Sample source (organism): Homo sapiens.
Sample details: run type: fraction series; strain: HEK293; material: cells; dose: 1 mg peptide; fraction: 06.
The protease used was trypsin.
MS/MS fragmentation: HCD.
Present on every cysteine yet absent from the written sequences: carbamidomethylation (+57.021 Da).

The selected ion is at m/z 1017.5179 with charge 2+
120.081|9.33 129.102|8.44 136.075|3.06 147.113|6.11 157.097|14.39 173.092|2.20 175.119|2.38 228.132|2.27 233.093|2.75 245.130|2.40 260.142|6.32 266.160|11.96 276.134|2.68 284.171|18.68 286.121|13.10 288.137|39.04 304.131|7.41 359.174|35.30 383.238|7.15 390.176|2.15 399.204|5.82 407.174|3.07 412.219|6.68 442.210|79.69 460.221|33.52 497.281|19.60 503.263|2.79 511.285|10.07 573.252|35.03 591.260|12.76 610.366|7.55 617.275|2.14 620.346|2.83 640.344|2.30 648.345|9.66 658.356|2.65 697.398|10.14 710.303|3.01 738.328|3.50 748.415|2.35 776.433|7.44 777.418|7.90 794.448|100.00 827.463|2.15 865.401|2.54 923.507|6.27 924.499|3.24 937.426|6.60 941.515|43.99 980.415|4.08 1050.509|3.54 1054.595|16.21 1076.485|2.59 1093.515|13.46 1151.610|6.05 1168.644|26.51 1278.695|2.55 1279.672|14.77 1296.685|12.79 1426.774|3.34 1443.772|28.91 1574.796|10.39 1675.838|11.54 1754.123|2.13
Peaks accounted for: 794.448 y7 | 442.210 b4-H2O | 941.515 y8 | 288.137 b2 | 359.174 b3 | 573.252 b5-H2O | 460.221 b4 | 1443.772 y12 | 1168.644 y10 | 497.281 y4 | 284.171 y2 | 1054.595 y9 | 1279.672 y11-NH3 | 157.097 b1 | 1093.515 b9 | 286.121 internal MAT-H2O | 591.260 b5 | 266.160 y2-H2O | 1675.838 y14 | 1574.796 y13 | 697.398 y6 | 511.285 internal PSINV | 648.345 internal PSINVH | 120.081 Imm-F | 129.102 a1 | 777.418 y7-NH3 | 610.366 y5 | 776.433 y7-H2O | 304.131 internal MAT | 383.238 y3 | 412.219 internal PSIN | 260.142 a2 | 923.507 y8-H2O | 147.113 y1 | 1151.610 y10-NH3 | 738.328 b6 | 924.499 y8-NH3 | 407.174 internal MFQ | 503.263 internal FQNL | 233.093 internal TM | 276.134 internal FQ | 1076.485 b9-NH3 | 1278.695 y11-H2O | 640.344 y11-NH3++ | 228.132 internal NL | 173.092 internal AT | 390.176 internal FQN
Shortlist:
1) [Carbamyl]-LMATMFQNLFPSINVHK 99%
Modified residues: carbamylation on the N-terminus; Chemical formula: C92H144N24O24S2; Monoisotopic mass: 2033.0227 Da; Precursor mass error: -0.7 ppm; Explained intensity: 92%; Bonds covered: 16 of 16; From protein: Suppressor of SWI4 1 homolog (PPAN, Q9NQ55); Protein positions: 155-171; Observed mass: 2033.021 Da